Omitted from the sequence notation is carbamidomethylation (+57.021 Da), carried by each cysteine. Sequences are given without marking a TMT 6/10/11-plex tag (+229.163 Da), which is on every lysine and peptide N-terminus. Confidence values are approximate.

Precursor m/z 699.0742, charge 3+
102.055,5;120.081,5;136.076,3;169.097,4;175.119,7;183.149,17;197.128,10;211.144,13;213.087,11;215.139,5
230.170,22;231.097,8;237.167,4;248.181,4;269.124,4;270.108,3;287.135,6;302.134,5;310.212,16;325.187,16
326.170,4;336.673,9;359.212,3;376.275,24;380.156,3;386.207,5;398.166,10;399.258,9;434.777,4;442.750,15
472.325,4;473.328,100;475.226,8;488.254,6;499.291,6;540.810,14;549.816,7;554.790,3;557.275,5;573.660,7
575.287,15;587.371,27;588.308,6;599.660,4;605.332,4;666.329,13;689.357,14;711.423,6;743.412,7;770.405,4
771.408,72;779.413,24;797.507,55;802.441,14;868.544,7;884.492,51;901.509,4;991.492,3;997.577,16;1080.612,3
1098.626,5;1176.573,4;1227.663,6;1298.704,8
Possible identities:
1. EESPVLLTEAPLNPK (99%)
Modifications: only the fixed ones
Chemical formula: C89[13C]8H161N19[15N]2O29
Monoisotopic mass: 2094.1978 Da
Precursor mass error: +1.4 ppm
Matched intensity: 74%
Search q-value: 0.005
Termini: one end was not made by the enzyme
What each peak is: y2 473.328, b5 771.408, y5 797.507, b6 884.492, y3 587.371, y1 376.275, cleaved tag 230.170, PL-CO internal 183.149, PLN internal 325.187, PVL internal 310.212, b7 997.577, b3 575.287, y8-H2O++ 540.810, PL internal 211.144, TE-H2O internal 213.087, PV internal 197.128, y5++ 399.258, TE internal 231.097, b10 1298.704, a5 743.412, y6 868.544, y8++ 549.816, b9 1227.663, b2 488.254, LT internal 215.139, b8 1098.626, imm(E) 102.055, b3-H2O 557.275, TEA internal 302.134, AP internal 169.097, y6++ 434.777, y2++ 237.167, b8-H2O 1080.612, b1 359.212

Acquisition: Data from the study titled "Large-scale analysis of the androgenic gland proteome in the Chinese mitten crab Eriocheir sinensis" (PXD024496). The sample material stems from Eriocheir sinensis. Conditions of this sample: material: androgenic gland. The protease here was trypsin. MS2 spectra: HCD, acquired on Q Exactive HF.